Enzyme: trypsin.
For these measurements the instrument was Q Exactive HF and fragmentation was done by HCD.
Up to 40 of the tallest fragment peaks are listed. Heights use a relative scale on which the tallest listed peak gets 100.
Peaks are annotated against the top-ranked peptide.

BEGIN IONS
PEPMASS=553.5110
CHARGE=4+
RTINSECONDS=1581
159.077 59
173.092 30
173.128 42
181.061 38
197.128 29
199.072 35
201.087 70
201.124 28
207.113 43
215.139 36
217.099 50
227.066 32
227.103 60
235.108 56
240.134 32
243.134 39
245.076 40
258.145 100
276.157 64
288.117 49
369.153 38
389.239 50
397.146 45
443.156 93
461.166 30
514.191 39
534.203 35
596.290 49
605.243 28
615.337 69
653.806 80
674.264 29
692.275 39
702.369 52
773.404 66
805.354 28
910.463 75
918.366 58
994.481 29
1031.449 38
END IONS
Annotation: 227.066 b2-18, 245.076 b2, 258.145 y2-18, 276.157 y2, 288.117 int SAE, 389.239 y3, 397.146 int DSGH, 461.166 b4-18, 596.290 y11^2+, 615.337 y5, 653.806 y12^2+, 702.369 y6, 773.404 y7, 910.463 y8
Interpretation: EDFSAELIDSGHHASPEIEK (90%)
PTMs: none; Chemical formula: C95H143N25O36; Calculated mass: 2210.0128 Da; Matched intensity: 42%; Bond coverage: 9 of 19; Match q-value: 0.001